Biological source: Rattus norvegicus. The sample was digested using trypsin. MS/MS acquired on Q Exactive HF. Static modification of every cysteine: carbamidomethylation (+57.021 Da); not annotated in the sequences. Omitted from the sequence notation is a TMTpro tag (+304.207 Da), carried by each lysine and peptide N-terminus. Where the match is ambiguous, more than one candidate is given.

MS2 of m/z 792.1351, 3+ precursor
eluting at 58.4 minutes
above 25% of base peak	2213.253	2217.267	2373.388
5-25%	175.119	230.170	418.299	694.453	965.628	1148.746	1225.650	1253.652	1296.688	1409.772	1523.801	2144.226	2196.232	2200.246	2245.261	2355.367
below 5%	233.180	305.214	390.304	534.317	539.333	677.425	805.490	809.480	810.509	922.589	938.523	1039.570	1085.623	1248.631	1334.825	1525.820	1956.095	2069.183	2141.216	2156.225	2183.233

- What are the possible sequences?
  IKDIAWTEDSKR
Estimated probability: 0.99

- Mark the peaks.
  694.453 = y3; 1409.772 = y9; 965.628 = b3; 1296.688 = y8; 175.119 = y1; 1225.650 = y7; 418.299 = b1; 305.214 = cleaved tag; 1039.570 = y6; 809.480 = y4; 390.304 = a1; 938.523 = y5; 677.425 = y3-NH3

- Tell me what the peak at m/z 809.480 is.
  Assignment for m/z 809.480: y4, i.e. the last 4 residues (DSKR), charge 1+.

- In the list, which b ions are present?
  b1 and b3.